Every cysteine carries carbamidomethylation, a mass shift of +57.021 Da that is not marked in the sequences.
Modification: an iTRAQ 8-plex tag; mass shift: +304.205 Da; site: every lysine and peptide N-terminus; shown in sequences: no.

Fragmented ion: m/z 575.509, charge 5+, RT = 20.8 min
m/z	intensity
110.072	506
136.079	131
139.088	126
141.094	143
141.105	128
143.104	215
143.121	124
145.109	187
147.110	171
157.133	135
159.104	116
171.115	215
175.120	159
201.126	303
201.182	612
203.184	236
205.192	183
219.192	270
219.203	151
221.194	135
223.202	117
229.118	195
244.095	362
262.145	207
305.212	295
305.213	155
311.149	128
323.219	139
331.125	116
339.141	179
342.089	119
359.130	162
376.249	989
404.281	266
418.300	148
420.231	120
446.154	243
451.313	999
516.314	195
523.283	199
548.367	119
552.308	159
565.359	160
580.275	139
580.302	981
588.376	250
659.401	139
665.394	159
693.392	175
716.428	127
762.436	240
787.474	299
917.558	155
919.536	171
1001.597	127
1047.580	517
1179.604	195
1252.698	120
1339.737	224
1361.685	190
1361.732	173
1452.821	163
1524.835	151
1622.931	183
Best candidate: AM(+15.99)GLSDQDIVALSGGHTLGAAHK (confidence 99%)
PTMs: oxidation on M2 | Formula: C109[13C]14H205N35[15N]2O39S | Calculated mass: 2872.5327 Da | Matched intensity: 50% | Backbone bonds with an ion: 14 of 22 | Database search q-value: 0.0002 | Observed mass: 2872.509 Da | Residues the ladder does not order: D6-I9, G14-H16, T17-L18, G19-A21
Interpreted peaks:
110.072	506	imm H
136.079	131	unknown
139.088	126	unknown
141.094	143	unknown
141.105	128	unknown
143.104	215	unknown
143.121	124	unknown
145.109	187	unknown
147.110	171	unknown
157.133	135	unknown
159.104	116	unknown
171.115	215	unknown
175.120	159	unknown
201.126	303	unknown
201.182	612	unknown
203.184	236	unknown
205.192	183	unknown
219.192	270	unknown
219.203	151	unknown
221.194	135	unknown
223.202	117	unknown
229.118	195	int DI
244.095	362	unknown
262.145	207	unknown
305.212	295	intact tag
305.213	155	unknown
311.149	128	unknown
323.219	139	unknown
331.125	116	int SDQ
339.141	179	int SGGH
342.089	119	unknown
359.130	162	unknown
376.249	989	b1
404.281	266	unknown
418.300	148	unknown
420.231	120	unknown
446.154	243	int SDQD
451.313	999	y1
516.314	195	unknown
523.283	199	b2
548.367	119	unknown
552.308	159	a3
565.359	160	unknown
580.275	139	unknown
580.302	981	b3
588.376	250	y2
659.401	139	unknown
665.394	159	a4
693.392	175	b4
716.428	127	b5-CH4SO
762.436	240	y13 2+
787.474	299	y5
917.558	155	unknown
919.536	171	unknown
1001.597	127	y7
1047.580	517	y18 2+
1179.604	195	unknown
1252.698	120	y10
1339.737	224	y11
1361.685	190	unknown
1361.732	173	unknown
1452.821	163	y12
1524.835	151	unknown
1622.931	183	y14

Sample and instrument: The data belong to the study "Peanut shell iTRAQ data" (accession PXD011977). The sample is from Arachis hypogaea. Conditions of this sample: run type: fraction series; material: shell; extract: high-pH reversed-phase peptide fraction; itraq channels: mixed treatment conditions. For digestion, trypsin was used. Note that the instrument was TripleTOF 5600.